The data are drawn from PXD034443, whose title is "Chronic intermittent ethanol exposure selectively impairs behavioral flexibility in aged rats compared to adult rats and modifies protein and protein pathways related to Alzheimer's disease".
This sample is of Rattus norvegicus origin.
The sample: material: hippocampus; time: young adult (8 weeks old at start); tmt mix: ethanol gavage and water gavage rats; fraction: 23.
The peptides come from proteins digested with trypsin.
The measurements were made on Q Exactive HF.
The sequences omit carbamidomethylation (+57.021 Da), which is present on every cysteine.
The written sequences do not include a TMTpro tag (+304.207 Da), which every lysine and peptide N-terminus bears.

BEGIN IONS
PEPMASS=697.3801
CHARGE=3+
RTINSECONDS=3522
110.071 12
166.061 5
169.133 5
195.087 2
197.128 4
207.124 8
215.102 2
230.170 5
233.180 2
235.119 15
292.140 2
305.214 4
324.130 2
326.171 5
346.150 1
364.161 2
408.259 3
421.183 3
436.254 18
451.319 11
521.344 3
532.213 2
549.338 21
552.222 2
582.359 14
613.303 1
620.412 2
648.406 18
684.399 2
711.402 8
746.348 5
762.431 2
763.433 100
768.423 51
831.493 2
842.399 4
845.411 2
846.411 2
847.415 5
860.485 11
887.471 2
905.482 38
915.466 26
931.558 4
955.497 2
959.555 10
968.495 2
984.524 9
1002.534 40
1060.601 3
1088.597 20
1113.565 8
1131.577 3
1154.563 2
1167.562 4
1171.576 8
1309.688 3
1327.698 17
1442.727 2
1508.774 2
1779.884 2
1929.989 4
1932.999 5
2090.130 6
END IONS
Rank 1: MIVDPVEPHGEMK
Match confidence: 99%
Formula: C80[13C]14H154N18[15N]4O26S2
Calculated mass: 2089.1197 Da
Precursor error: -0.6 ppm
Cleavages seen: 12 of 12
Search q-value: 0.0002
Order not shown by the fragments: none
Assignments:
451.319: y1
582.359: y2
711.402: y3
768.423: y4
905.482: y5
1002.534: y6
1131.577: y7
1327.698: y9
1442.727: y10
436.254: b1
549.338: b2
648.406: b3
763.433: b4
860.485: b5
959.555: b6
1088.597: b7
1508.774: b11
887.471: y5-18
984.524: y6-18
1113.565: y7-18
1309.688: y9-18
408.259: a1
521.344: a2
620.412: a3
931.558: a6
1060.601: a7
2090.130: parent
169.133: internal PV-28
195.087: internal HG
197.128: internal PV
207.124: internal PH-28
215.102: internal VD
235.119: internal PH
292.140: internal PHG
324.130: internal HGE
326.171: internal PVE
346.150: internal EPH-18
364.161: internal EPH
421.183: internal EPHG
552.222: internal PHGEM
110.071: imm. H
305.214: intact tag